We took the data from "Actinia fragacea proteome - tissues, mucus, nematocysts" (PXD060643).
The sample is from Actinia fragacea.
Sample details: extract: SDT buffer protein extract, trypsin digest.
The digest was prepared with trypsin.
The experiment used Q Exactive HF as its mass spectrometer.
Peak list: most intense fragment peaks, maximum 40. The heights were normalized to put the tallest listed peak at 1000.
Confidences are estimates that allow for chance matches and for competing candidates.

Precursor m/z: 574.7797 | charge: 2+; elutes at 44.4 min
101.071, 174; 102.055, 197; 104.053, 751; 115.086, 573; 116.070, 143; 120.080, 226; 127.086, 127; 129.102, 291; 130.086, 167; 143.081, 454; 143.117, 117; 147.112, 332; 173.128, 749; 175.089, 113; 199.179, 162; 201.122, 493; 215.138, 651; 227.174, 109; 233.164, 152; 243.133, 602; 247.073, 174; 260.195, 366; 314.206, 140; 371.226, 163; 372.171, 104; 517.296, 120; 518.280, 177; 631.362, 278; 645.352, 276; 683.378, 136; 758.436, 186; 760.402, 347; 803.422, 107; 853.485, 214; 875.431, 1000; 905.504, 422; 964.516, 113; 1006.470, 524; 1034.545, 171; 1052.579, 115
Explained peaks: 147.112 = y1 +K | 260.195 = y2 +L | 518.280 = y4 +EE | 631.362 = y5 +L | 760.402 = y6 +E | 875.431 = y7 +D | 1006.470 = y8 +M | 143.081 = b2 +AA | 129.102 = y1-H2O | 130.086 = y1-NH3 | 371.226 = y3-H2O | 115.086 = a2 | 215.138 = internal EL-CO | 243.133 = internal EL | 247.073 = internal MD | 102.055 = immonium E | 104.053 = immonium M
Putative peptide: AAMDELEELK (0.99)
Modifications: none
Precursor error: +1.5 ppm
Matched intensity: 60%
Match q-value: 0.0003
Measured neutral mass: 1147.545 Da